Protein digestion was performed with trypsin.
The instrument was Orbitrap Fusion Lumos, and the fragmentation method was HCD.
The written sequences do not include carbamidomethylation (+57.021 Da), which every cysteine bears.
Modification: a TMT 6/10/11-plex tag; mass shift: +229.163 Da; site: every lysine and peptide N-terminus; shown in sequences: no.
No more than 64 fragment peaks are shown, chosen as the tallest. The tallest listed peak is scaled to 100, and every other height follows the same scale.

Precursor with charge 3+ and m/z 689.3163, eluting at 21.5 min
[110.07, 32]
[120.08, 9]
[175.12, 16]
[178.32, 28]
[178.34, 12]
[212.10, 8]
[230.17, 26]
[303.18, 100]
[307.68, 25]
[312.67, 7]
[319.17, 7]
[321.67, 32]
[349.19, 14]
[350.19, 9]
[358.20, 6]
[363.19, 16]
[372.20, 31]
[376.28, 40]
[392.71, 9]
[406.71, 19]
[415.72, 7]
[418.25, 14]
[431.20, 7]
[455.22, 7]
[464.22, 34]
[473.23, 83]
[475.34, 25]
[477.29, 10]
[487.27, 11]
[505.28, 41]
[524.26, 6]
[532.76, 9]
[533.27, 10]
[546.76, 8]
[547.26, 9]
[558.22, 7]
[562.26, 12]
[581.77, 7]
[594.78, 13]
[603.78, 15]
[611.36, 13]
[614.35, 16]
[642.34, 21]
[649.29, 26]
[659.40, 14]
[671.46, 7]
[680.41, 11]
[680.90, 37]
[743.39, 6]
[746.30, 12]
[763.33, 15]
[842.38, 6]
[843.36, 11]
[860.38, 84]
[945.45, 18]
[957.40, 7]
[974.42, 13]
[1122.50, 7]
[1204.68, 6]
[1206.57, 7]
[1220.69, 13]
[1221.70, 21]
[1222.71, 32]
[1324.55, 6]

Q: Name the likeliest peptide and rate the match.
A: STSHTSDFNPNSGSDQR
Confidence in the match: high, 99%

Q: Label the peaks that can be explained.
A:
110.07	immonium H
120.08	immonium F
175.12	y1
212.10	int(NP)
230.17	intact tag
303.18	y2
312.67	b4-H2O++
321.67	b4++
363.19	b5-H2O++
372.20	b5++
406.71	b6-H2O++
415.72	b6++
418.25	b2
464.22	b7-H2O++
473.23	b7++
477.29	a3
487.27	b3-H2O
505.28	b3
546.76	b8++
547.26	b8++ M+1
558.22	int(PNSGSD)
562.26	y5
594.78	b9-H2O++
603.78	b9++
614.35	a4
642.34	b4
649.29	y6
743.39	b5
746.30	y7-NH3
763.33	y7
842.38	y8-H2O
843.36	y8-NH3
860.38	y8
945.45	b7
957.40	y9-NH3
974.42	y9
1206.57	b9

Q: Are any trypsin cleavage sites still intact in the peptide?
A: No missed cleavages.

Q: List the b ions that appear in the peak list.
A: b2, b3, b4, b5, b6, b7, b8 and b9.